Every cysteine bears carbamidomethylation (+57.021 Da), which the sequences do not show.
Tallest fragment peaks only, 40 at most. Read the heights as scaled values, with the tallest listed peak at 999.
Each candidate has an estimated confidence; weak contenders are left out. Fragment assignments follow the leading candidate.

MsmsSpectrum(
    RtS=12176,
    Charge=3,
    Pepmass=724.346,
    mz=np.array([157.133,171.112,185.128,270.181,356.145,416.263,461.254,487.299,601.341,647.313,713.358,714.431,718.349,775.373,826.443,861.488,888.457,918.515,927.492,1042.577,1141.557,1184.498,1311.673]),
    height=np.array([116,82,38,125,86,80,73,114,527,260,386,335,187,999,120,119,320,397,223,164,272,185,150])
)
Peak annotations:
461.254  y4
647.313  y6 +GE
718.349  y7 +A
775.373  y8 +G
888.457  y9 +L
171.112  b2 +GL
270.181  b3 +V
1184.498  b12
1141.557  y12-H2O
Shortlist:
- GLVACGGFSYGDVLGAGEGWAK, 90%
Elemental formula: C97H143N25O30S | Calculated monoisotopic mass: 2170.0153 Da | Bond coverage: 8 of 21 | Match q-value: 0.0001 | Protein: Phosphoribosylformylglycinamidine synthase (purL, Q88P16) | Location: 1091-1112 | Measured neutral mass: 2170.016 Da
Probable co-eluting peptide: AILVGHNSSFDLGFLNAAVAR, 3+, precursor 724.72. Ions: b2 185.128, y4 416.263, y5 487.299, y6 601.341, y8 861.488, y9 918.515, b13 1311.673

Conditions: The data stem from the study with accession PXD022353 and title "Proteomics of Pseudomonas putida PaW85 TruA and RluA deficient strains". The sample was taken from Pseudomonas putida KT2440. Sample conditions: strain: PaW85 (KT2440 isogenic); material: whole cells; genotype: wild type; medium: M9 glucose + casamino acids; time: mid-log phase. Enzyme: trypsin. Acquisition was done on LTQ Orbitrap XL.